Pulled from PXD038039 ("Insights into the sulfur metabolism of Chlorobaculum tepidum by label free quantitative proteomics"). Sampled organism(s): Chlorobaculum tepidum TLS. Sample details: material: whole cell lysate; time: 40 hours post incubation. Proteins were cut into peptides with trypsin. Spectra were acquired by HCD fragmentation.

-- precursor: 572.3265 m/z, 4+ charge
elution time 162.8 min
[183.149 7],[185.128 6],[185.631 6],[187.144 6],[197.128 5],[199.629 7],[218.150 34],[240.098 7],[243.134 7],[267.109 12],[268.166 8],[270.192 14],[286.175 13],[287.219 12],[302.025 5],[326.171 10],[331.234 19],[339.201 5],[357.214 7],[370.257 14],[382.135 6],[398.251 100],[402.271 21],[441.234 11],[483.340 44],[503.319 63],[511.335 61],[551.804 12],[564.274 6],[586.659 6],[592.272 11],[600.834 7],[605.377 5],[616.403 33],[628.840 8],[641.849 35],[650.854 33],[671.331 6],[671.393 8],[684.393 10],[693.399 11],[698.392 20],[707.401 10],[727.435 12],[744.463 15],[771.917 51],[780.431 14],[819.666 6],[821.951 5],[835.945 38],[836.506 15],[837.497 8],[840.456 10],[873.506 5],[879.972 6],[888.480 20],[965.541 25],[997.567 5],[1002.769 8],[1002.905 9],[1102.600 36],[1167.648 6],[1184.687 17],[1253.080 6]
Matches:
1. RIQIPLDEHPTIEQLTALAK - 99%
Modifications: none | Monoisotopic mass: 2285.2743 Da | Precursor error: +1.1 ppm | Intensity explained: 82% | Cleavages seen: 14 of 19 | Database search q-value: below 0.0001 | From protein: Citrate lyase, subunit1 (CT1089, Q8KDG1) | Location: 137-156 | Organism: Chlorobaculum tepidum | Precursor neutral mass: 2285.277 Da | Order taken from the database: R1-I2, P5-D7, P10-T11, A19-K20
Ions assigned: 218.150 [y(2)+], 331.234 [y(3)+], 402.271 [y(4)+], 503.319 [y(5)+], 616.403 [y(6)+], 744.463 [y(7)+], 873.506 [y(8)+], 1184.687 [y(11)+], 888.480 [y(16)++], 270.192 [b(2)+], 398.251 [b(3)+], 199.629 [b(3)++], 511.335 [b(4)+], 836.506 [b(7)+], 965.541 [b(8)+], 1102.600 [b(9)+], 551.804 [b(9)++], 650.854 [b(11)++], 707.401 [b(12)++], 771.917 [b(13)++], 835.945 [b(14)++], 727.435 [y(7)-NH3+], 879.972 [y(16)-NH3++], 641.849 [b(11)-H2O++], 698.392 [b(12)-H2O++], 370.257 [a(3)+], 483.340 [a(4)+], 185.128 [internal AL], 243.134 [internal IE], 267.109 [internal EH], 268.166 [internal LTA-H2O], 286.175 [internal LTA], 326.171 [internal PLD], 339.201 [internal QIP], 357.214 [internal TALA], 382.135 [internal DEH], 441.234 [internal PTIE], 592.272 [internal PLDEH]